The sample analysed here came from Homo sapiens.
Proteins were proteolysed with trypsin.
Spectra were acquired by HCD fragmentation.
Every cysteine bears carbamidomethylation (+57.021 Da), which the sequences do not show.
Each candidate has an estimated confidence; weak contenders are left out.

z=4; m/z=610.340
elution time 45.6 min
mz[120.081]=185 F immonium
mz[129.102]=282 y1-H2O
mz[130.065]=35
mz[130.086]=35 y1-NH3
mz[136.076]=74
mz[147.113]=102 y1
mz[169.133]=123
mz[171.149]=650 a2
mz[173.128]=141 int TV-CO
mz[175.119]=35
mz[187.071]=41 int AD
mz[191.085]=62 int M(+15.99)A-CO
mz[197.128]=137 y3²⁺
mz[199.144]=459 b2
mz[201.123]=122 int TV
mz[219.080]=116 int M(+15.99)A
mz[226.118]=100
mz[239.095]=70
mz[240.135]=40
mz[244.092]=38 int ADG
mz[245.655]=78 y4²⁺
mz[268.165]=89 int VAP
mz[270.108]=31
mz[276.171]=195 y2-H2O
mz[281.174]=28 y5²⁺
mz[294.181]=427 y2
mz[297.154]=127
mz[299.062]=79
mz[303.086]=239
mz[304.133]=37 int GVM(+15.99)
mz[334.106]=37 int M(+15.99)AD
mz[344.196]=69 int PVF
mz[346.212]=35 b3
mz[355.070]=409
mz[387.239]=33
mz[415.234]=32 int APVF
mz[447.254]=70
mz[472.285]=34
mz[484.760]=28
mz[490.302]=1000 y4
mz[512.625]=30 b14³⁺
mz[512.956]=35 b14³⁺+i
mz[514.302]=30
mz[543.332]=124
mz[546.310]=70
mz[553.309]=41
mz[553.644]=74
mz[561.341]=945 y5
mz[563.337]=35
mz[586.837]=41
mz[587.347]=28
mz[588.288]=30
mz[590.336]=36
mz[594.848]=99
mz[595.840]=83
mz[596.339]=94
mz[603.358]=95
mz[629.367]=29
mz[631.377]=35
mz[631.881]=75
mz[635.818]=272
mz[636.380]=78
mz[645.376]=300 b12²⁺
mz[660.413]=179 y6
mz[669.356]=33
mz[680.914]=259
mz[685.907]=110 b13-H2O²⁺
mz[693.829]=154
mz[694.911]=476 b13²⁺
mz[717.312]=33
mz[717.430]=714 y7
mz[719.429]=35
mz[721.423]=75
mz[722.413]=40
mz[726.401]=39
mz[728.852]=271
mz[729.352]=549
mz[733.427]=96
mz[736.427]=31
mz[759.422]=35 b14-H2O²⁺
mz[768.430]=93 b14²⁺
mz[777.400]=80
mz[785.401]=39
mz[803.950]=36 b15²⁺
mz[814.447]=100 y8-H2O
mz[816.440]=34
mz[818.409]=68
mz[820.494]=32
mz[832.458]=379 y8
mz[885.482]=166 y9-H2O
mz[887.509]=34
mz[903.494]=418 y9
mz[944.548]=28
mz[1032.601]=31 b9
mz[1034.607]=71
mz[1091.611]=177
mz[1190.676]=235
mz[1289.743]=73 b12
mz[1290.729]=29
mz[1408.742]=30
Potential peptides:
#1 VVFKEKTVTSLGVM(+15.99)ADGVAPVFK - secure
Calculated monoisotopic mass: 2437.3291 Da | Bonds covered: 14 of 22 | Protein match: WW domain-binding protein 4 (WBP4, O75554) | Protein positions: 335-357 | Neutral mass: 2437.331 Da | Residues the ladder does not order: K4-T9, S10-G12